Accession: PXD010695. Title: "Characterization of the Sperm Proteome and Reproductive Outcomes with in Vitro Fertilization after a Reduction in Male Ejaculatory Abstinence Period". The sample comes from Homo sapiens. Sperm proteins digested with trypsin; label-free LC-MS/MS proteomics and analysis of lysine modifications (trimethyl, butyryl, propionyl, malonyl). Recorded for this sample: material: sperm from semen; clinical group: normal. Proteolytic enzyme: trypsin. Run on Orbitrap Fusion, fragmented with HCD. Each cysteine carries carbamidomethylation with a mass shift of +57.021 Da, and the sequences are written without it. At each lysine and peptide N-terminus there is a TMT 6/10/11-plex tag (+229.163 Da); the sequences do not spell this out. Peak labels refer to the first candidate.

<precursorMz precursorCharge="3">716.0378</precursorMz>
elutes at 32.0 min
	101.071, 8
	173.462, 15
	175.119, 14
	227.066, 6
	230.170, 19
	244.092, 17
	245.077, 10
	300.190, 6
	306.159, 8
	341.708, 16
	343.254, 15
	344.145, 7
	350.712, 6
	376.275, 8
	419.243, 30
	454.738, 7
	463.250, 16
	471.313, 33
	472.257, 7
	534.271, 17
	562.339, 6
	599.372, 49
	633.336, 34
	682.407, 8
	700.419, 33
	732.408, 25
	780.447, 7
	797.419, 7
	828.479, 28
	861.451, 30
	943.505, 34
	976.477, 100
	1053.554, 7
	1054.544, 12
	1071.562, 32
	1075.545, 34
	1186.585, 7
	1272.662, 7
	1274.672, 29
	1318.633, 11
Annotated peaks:
  175.12 y1 +R
  306.16 y2 +M
  419.24 y3 +I
  534.27 y4 +D
  633.34 y5 +V
  732.41 y6 +V
  861.45 y7 +E
  976.48 y8 +D
  1075.55 y9 +V
  1318.63 y11 +N(deam)Q
  343.25 b1 +L
  471.31 b2 +Q
  599.37 b3 +Q
  700.42 b4 +T
  828.48 b5 +Q
  943.51 b6 +N(deam)
  1071.56 b7 +Q
  1186.59 y10-NH3
  682.41 b4-H2O
  1053.55 b7-H2O
  1054.54 b7-NH3
  227.07 int(DE-H2O)
  244.09 int(QN(deam))
  245.08 int(DE)
  344.15 int(VDE)
  101.07 imm. Q
  230.17 cleaved tag
Match: LQQTQN(deam)QVDEVVDIMR 0.99
Chemical formula: C87[13C]4H153N24[15N]O32S | Precursor error: -1.1 ppm | Matched intensity: 82% | Bond coverage: 15 of 15 | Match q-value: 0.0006 | Taxon: Homo sapiens | Residues whose order the peaks leave open: none